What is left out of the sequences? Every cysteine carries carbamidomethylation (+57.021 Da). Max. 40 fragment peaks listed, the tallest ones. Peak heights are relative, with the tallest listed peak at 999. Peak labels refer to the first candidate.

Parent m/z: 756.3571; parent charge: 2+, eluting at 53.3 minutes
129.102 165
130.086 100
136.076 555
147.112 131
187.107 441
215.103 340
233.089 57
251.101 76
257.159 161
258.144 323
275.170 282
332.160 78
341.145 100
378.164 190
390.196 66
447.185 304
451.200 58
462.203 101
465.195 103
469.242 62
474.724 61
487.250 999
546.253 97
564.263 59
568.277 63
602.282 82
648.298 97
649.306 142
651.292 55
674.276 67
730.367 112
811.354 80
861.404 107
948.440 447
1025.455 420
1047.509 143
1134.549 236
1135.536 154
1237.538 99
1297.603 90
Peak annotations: 487.250 [y4]; 136.076 [immonium Y]; 948.440 [y8]; 187.107 [a2]; 1025.455 [b9]; 215.103 [b2]; 258.144 [y2-NH3]; 447.185 [b4-H2O]; 275.170 [y2]; 1134.549 [y10]; 378.164 [b3]; 129.102 [y1-H2O]; 257.159 [y2-H2O]; 1047.509 [y9]; 649.306 [y11++]; 147.112 [y1]; 730.367 [y6]; 861.404 [y7]; 465.195 [b4]; 462.203 [internal-SMKD]; 341.145 [internal-PDQ]; 130.086 [y1-NH3]; 1237.538 [b11]; 546.253 [b5-H2O]; 1297.603 [y11]; 602.282 [y5]; 251.101 [internal-YS]; 390.196 [y3]; 469.242 [y4-H2O]; 474.724 [y8++]; 564.263 [b5]; 233.089 [internal-YS-H2O]; 651.292 [b6]
Best candidate: DVYSVSMKDPDQK
Probability correct: 0.99
Modifications: none; Monoisotopic mass: 1510.6974 Da; Error: +1.5 ppm; Bonds covered: 11 of 12; Source protein: Spore membrane component (BATR1942_09340, A0ABM5LYI6); Species: Bacillus atrophaeus; Neutral mass: 1510.700 Da; Order not fixed by the main ion series: D1-V2

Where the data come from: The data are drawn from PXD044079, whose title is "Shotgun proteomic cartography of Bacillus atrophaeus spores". The sample comes from Bacillus atrophaeus ATCC 9372. Sample details: strain: ATCC 9372; material: spores; extract: SDS-PAGE single band, trypsin digest. The peptides result from digestion with trypsin. Spectrometer: Q Exactive HF.